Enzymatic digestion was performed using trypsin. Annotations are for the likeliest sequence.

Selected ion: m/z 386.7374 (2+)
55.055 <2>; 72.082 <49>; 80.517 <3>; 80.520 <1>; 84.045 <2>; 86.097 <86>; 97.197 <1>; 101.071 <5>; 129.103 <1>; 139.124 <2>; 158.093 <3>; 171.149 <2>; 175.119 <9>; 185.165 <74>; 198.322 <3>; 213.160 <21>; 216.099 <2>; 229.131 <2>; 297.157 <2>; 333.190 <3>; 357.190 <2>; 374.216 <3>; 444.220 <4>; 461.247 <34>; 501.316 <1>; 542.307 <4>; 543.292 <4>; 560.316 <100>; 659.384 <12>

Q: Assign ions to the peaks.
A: 175.119: y1 +R, 374.216: y3 +QA, 461.247: y4 +S, 560.316: y5 +V, 659.384: y6 +V, 213.160: b2 +LV, 158.093: y1-17, 229.131: y2-17, 357.190: y3-17, 444.220: y4-17, 542.307: y5-18, 543.292: y5-17, 185.165: a2, 216.099: internal SQ, 72.082: imm. V, 84.045: imm. Q-17, 86.097: imm. L/I, 101.071: imm. Q

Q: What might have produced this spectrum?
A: LVVSQAR
How sure: firm, 99%

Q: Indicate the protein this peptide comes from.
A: SmIrV1 protein (Q04702), residues 61 to 67.

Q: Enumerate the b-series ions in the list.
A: b2.

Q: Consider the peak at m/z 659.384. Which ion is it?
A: Peak at m/z 659.384, assigned y6: the last 6 residues (VVSQAR), charge 1+.

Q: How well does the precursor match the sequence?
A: Theoretical m/z 386.7374; mass error -0.1 ppm.